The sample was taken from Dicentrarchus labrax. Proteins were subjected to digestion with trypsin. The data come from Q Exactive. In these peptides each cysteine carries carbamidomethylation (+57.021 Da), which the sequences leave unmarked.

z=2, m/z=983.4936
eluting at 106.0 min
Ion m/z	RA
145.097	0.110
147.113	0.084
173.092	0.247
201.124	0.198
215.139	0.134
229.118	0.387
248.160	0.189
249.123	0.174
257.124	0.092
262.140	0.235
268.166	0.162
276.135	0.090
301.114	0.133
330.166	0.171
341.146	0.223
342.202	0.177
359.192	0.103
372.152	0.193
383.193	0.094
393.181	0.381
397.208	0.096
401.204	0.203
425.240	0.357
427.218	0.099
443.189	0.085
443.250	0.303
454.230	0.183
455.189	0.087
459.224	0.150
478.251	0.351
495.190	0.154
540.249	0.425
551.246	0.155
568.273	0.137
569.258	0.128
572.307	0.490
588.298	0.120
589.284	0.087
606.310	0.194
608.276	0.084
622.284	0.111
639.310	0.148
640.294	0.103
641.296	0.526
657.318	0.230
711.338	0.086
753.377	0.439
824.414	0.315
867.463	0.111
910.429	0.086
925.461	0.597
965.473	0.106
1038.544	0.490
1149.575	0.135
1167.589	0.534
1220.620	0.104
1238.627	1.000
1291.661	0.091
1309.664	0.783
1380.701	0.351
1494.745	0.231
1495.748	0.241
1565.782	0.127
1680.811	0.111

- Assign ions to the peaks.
  147.113 = y1, 248.160 = y2, 478.251 = y4, 606.310 = y5, 753.377 = y6, 824.414 = y7, 925.461 = y8, 1038.544 = y9, 1167.589 = y10, 1238.627 = y11, 1309.664 = y12, 1380.701 = y13, 1494.745 = y14, 1565.782 = y15, 1680.811 = y16, 173.092 = b2, 401.204 = b4, 657.318 = b7, 359.192 = y3-H2O, 588.298 = y5-H2O, 589.284 = y5-NH3, 1149.575 = y10-H2O, 1220.620 = y11-H2O, 1291.661 = y12-H2O, 268.166 = b3-H2O, 383.193 = b4-H2O, 454.230 = b5-H2O, 568.273 = b6-H2O, 569.258 = b6-NH3, 639.310 = b7-H2O, 640.294 = b7-NH3, 711.338 = b8-NH3, 910.429 = b10-H2O, 145.097 = a2, 201.124 = int ID-CO, 215.139 = int TI, 229.118 = int ID, 257.124 = int ANA, 276.135 = int FQ, 301.114 = int DAN, 330.166 = int TID, 372.152 = int DANA, 1495.748 = y14 iso1

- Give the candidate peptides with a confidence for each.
  - ATIDANAAAELTAFQTETK (confidence 99%)

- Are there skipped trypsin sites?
  No site was missed.

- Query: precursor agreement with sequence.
  The calculated m/z comes out at 983.4918, for an error of +1.8 ppm.

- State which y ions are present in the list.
  y1, y2, y4, y5, y6, y7, y8, y9, y10, y11, y12, y13, y14, y15 and y16.